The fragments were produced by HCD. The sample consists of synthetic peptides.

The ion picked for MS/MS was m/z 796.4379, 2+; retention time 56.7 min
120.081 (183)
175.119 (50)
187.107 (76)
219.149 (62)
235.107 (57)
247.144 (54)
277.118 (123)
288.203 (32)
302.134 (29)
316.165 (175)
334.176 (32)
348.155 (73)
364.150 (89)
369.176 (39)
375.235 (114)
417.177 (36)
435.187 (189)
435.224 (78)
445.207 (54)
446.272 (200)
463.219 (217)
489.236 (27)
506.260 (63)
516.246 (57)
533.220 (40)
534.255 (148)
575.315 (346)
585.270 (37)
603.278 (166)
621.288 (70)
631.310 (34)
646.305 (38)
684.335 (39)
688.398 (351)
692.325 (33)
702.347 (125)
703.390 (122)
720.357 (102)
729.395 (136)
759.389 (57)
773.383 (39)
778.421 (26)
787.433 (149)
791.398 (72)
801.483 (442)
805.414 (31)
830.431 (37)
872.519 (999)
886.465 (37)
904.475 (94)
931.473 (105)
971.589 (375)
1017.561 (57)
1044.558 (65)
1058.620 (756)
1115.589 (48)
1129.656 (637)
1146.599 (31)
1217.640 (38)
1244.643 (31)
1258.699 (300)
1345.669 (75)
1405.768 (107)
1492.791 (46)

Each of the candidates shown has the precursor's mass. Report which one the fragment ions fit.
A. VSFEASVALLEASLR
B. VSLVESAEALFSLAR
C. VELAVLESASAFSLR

A, peptide VSFEASVALLEASLR. Matching b and y ions: 26 for A, 8 for B and 5 for C.

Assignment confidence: almost certain, 99%
Labelled peaks: y8 872.519, y10 1058.620, y11 1129.656, y7 801.483, y9 971.589, y6 688.398, y5 575.315, y12 1258.699, b4 463.219, y4 446.272, int SFEA 435.187, imm(F) 120.081, b3-H2O 316.165, b6-H2O 603.278, precursor-H2O^2+ 787.433, b5 534.255, b7-H2O 702.347, int FE 277.118, y13^2+ 703.390, y3 375.235, y13 1405.768, b7 720.357, b9 904.475, int SFE 364.150, a4 435.224, b2 187.107, int FEA 348.155, b8 791.398, b6 621.288, a5 506.260, b5-H2O 516.246, int SF 235.107, b10 1017.561, b4-H2O 445.207, y1 175.119, y14 1492.791, b8-H2O 773.383, b12 1217.640, b9-H2O 886.465, y2 288.203, b3 334.176, b11 1146.599